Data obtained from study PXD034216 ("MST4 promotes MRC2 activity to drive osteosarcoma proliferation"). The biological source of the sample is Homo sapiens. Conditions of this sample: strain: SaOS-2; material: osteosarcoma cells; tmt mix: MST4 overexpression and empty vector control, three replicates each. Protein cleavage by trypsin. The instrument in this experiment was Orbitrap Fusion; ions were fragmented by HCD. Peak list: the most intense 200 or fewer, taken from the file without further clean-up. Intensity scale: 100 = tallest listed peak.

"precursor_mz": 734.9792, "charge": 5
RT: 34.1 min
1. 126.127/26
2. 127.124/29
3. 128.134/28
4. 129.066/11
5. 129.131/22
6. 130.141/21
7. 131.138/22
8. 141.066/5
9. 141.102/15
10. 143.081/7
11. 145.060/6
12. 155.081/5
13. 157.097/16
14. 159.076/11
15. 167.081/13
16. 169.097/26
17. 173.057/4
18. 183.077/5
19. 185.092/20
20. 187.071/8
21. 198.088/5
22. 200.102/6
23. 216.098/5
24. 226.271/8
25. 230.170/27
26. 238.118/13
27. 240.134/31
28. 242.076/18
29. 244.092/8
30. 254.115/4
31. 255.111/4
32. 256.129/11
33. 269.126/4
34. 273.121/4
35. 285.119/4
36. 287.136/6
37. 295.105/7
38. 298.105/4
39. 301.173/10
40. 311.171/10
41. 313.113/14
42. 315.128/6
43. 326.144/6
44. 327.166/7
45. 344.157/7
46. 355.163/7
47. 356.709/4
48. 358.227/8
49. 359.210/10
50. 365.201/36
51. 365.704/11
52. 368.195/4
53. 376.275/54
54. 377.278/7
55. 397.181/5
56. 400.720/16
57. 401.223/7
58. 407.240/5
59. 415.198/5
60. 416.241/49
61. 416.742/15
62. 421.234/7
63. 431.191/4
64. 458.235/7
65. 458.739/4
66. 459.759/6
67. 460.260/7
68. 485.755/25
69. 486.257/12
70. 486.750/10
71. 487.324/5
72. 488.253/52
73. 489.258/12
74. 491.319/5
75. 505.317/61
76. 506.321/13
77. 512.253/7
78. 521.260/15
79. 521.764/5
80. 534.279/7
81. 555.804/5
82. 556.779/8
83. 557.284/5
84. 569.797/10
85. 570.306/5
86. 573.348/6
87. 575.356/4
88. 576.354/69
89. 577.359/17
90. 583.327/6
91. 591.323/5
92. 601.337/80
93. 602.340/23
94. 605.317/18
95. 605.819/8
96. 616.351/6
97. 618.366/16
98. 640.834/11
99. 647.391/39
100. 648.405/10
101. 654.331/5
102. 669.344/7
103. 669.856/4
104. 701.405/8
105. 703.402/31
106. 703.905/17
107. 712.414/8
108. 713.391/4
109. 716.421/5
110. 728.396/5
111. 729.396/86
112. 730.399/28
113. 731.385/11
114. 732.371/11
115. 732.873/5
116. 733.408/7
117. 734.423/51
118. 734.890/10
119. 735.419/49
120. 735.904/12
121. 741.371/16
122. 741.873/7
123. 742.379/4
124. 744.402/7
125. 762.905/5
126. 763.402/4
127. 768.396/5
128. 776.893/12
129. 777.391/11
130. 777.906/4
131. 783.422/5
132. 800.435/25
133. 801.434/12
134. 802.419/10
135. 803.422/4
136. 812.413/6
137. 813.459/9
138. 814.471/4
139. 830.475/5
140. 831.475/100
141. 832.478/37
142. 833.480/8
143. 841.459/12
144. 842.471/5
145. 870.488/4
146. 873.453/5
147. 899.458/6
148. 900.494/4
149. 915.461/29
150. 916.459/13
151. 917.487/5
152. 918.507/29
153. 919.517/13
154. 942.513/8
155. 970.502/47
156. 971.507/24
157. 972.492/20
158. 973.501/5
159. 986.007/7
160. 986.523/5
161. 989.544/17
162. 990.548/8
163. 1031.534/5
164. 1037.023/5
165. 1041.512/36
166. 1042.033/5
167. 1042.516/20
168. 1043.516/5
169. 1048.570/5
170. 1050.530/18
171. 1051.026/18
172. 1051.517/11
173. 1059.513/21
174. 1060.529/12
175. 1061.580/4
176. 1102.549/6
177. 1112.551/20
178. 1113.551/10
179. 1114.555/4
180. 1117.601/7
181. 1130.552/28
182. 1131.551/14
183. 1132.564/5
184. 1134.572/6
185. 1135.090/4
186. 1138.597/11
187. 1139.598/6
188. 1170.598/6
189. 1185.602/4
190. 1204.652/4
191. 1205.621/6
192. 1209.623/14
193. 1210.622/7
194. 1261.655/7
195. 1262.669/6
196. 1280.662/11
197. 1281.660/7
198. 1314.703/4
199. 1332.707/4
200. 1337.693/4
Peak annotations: 376.28: y1; 505.32: y2; 576.35: y3; 647.39: y4; 831.48: y6; 416.24: y6^2; 918.51: y7; 459.76: y7^2; 989.54: y8; 1117.60: y10; 1261.66: y12; 359.21: b1; 488.25: b2; 601.34: b3; 729.40: b4; 800.44: b5; 915.46: b6; 1059.51: b8; 1130.55: b9; 986.01: b15^2; 1050.53: b16^2; 1134.57: b18^2; 813.46: y6-H2O; 407.24: y6-H2O^2; 900.49: y7-H2O; 777.91: y16-NH3^2; 583.33: b3-H2O; 1041.51: b8-H2O; 460.26: a2; 573.35: a3; 701.41: a4; 1102.55: a9; 129.07: internal-AG; 141.07: internal-SA-H2O; 141.10: internal-AP-CO; 143.08: internal-AA; 145.06: internal-GS; 157.10: internal-SP-CO; 159.08: internal-SA; 167.08: internal-SP-H2O; 169.10: internal-AP; 173.06: internal-N[+0.9840]G; 185.09: internal-SP; 187.07: internal-AN[+0.9840]; 198.09: internal-GSA-H2O; 200.10: internal-QA; 216.10: internal-GSA; 238.12: internal-SAP-H2O; 240.13: internal-APA; 244.09: internal-AN[+0.9840]G; 256.13: internal-SAP; 273.12: internal-AGSG; 287.14: internal-AAGS; 311.17: internal-APAA; 315.13: internal-QAN[+0.9840]; 327.17: internal-SAPA; 355.16: internal-PAAD; 368.20: internal-PAAAG; 616.35: internal-K[+229.1629]EE; 712.41: internal-PAADK[+229.1629]; 841.46: internal-PAADK[+229.1629]E; 230.17: tag ion; 126.13: reporter ion; 127.12: reporter ion; 128.13: reporter ion; 129.13: reporter ion; 130.14: reporter ion; 131.14: reporter ion; 377.28: y1+i; 416.74: y6^2+i; 489.26: b2+i; 506.32: y2+i; 577.36: y3+i; 602.34: b3+i; 730.40: b4+i; 801.43: b5+i; 832.48: y6+i; 833.48: y6+2i; 916.46: b6+i; 919.52: y7+i; 990.55: y8+i; 1042.52: b8-H2O+i; 1043.52: b8-H2O+2i; 1051.03: b16^2+i; 1131.55: b9+i; 1132.56: b9+2i; 1262.67: y12+i
Interpretation: [+229.1629]-EELQAN[+0.9840]GSAPAADK[+229.1629]EEPAAAGSGAASPSAAEK[+229.1629]
Certainty: confident
Bond coverage: 20 of 31
Source protein: Myristoylated alanine-rich C-kinase substrate (MARCKS, P29966)
Position in protein: 56-87
Protein's organism: Homo sapiens
Observed mass: 3669.860 Da
Order not fixed by the main ion series: G7-S8, P10-E15, P17-A18, G21-S22, G23-A24, P27-S28